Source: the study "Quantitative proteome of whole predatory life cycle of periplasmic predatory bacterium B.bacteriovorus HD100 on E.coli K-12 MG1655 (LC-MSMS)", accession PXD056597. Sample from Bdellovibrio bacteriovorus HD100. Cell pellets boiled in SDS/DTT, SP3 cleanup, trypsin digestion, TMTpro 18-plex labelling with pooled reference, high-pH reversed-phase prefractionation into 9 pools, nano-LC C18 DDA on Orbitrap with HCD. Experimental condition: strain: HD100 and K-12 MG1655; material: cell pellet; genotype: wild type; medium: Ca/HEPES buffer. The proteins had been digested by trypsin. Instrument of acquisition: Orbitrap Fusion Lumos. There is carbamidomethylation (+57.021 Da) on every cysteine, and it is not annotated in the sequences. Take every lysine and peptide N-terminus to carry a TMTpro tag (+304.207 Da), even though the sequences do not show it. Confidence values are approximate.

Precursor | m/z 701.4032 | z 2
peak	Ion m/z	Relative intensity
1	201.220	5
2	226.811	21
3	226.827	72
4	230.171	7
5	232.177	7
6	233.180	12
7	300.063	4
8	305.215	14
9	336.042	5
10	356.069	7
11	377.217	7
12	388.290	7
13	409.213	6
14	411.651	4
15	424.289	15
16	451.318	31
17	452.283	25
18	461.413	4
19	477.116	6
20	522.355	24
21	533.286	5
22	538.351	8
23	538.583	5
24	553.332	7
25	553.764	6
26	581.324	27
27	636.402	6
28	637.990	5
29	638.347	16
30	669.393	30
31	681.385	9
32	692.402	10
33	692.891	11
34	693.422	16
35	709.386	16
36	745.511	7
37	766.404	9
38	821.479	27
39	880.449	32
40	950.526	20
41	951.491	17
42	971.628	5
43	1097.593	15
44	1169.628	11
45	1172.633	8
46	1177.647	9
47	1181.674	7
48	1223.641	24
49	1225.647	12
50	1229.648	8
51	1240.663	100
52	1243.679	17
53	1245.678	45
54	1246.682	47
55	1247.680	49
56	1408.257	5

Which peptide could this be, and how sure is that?
* FEGAGNAK (prob. 99%)

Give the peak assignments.
| m/z | ion |
|---|---|
| 451.318 | y1 |
| 522.355 | y2 |
| 636.402 | y3 |
| 693.422 | y4 |
| 821.479 | y6 |
| 950.526 | y7 |
| 452.283 | b1 |
| 581.324 | b2 |
| 638.347 | b3 |
| 709.386 | b4 |
| 766.404 | b5 |
| 880.449 | b6 |
| 951.491 | b7 |
| 424.289 | a1 |
| 553.332 | a2 |
| 681.385 | a4 |
| 692.402 | parent-H2O(2+) |
| 692.891 | parent-NH3(2+) |
| 305.215 | tag ion |

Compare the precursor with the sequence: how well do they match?
The calculated m/z equals 701.4027; accordingly, the error equals +0.7 ppm.

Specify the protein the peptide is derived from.
Protein BatD (batD, Q6MJI6), residues 382 to 389.